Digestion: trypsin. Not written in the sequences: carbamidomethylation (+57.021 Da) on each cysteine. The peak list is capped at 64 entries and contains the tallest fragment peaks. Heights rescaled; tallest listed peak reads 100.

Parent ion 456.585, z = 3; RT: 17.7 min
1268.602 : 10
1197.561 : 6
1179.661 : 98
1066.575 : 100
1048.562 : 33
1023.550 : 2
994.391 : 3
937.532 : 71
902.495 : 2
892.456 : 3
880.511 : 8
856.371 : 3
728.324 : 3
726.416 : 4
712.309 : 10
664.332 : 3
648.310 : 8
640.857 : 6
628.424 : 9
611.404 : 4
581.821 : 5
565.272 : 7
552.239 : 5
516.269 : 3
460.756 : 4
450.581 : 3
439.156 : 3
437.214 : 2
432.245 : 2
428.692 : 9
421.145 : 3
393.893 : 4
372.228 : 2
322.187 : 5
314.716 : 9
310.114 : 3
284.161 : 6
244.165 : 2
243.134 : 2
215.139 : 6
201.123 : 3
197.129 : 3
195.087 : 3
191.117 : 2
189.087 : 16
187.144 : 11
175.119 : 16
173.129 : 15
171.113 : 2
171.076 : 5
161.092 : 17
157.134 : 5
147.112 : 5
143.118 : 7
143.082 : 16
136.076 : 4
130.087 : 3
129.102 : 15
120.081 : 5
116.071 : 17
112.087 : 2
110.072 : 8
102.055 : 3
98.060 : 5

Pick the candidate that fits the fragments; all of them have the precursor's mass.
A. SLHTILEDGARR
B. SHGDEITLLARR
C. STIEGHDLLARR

Candidate C. How many b and y ions match? 3 for A, 4 for B and 10 for C.

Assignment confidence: very high
Annotation: 102.055 is Imm-E, 110.072 is Imm-H, 112.087 is Imm-R-NH3, 161.092 is a_2, 171.076 is b_2-H2O, 175.119 is y_1, 187.144 is TI-CO internal, 189.087 is b_2, 195.087 is GH internal, 197.129 is TI-H2O internal, 215.139 is TI internal, 243.134 is IE internal, 284.161 is b_3-H2O, 310.114 is GHD internal, 314.716 is y_5++, 372.228 is y_6++, 393.893 is y_10+++, 432.245 is y_7-NH3++, 437.214 is IEGH internal, 439.156 is EGHD internal, 450.581 is precursor-H2O+++, 460.756 is y_8-NH3++, 581.821 is y_10-NH3++, 611.404 is y_5-NH3, 628.424 is y_5, 640.857 is y_11++, 880.511 is y_7, 937.532 is y_8, 1048.562 is y_9-H2O, 1066.575 is y_9, 1179.661 is y_10